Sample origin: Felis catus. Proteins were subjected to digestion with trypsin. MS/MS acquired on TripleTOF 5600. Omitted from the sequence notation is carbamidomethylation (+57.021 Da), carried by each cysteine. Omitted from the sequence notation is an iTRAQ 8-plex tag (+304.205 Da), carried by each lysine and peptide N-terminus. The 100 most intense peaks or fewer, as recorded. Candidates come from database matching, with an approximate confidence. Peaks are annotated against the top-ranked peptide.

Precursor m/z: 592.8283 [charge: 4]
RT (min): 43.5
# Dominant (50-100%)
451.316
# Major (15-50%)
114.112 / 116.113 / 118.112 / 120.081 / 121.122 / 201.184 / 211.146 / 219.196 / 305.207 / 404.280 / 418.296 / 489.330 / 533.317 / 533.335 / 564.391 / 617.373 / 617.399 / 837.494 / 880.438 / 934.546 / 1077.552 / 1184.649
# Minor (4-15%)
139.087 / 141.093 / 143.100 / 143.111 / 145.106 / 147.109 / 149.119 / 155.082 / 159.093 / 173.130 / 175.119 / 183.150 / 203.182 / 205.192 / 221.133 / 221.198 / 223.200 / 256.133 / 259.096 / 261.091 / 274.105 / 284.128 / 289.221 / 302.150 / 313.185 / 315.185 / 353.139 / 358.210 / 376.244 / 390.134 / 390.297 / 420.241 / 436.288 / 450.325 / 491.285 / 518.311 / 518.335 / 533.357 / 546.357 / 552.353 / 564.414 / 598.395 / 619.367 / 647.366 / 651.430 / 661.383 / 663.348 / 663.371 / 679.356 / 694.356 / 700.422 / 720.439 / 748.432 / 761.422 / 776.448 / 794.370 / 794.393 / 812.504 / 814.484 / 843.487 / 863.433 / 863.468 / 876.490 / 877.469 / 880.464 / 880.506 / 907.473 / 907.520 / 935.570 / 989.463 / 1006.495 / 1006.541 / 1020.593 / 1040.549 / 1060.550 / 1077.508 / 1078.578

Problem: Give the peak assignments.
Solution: 451.316 is y1 +K, 651.430 is y3 +SI, 837.494 is y5 +GE, 934.546 is y6 +P, 418.296 is b1 +L, 489.330 is b2 +A, 748.432 is b4 +QM, 877.469 is b5 +E, 1077.552 is b7 +EA, 390.297 is a1, 720.439 is a4, 1184.649 is prec++, 302.150 is internal-FPG, 358.210 is internal-PLF, 114.112 is reporter, 116.113 is reporter, 118.112 is reporter, 121.122 is reporter

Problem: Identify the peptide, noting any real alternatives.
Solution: {"LAQMEEAPLFPGESIK": "99%"}

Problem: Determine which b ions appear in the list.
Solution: b1, b2, b4, b5 and b7.

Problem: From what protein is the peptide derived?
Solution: phosphatidylinositol-3,5-bisphosphate 3-phosphatase (MTMR1, A0ABI7VRC5), residues 113 to 128.